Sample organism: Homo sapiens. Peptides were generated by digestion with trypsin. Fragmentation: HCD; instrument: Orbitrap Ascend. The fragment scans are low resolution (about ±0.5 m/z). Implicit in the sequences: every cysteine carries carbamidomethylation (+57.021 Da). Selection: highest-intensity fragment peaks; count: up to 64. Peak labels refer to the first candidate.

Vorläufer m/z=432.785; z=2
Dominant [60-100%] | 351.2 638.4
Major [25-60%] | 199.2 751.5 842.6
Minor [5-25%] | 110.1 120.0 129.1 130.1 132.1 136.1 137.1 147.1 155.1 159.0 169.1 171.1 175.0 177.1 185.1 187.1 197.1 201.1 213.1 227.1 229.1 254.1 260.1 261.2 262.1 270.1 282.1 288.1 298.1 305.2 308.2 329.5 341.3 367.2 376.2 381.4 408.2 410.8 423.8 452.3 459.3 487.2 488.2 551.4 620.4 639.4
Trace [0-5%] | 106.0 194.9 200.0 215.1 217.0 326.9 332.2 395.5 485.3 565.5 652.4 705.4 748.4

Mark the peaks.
[(155.1, "y1+"), (254.1, "y2+"), (351.2, "y3+"), (452.3, "y4+"), (551.4, "y5+"), (638.4, "y6+"), (751.5, "y7+"), (376.2, "y7++"), (227.1, "b2+"), (137.1, "y1-H2O+"), (620.4, "y6-H2O+"), (199.2, "a2+"), (423.8, "precursor-H2O++"), (639.4, "y6+ iso1")]

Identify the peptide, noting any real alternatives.
* IISVTPVK(+8)	confident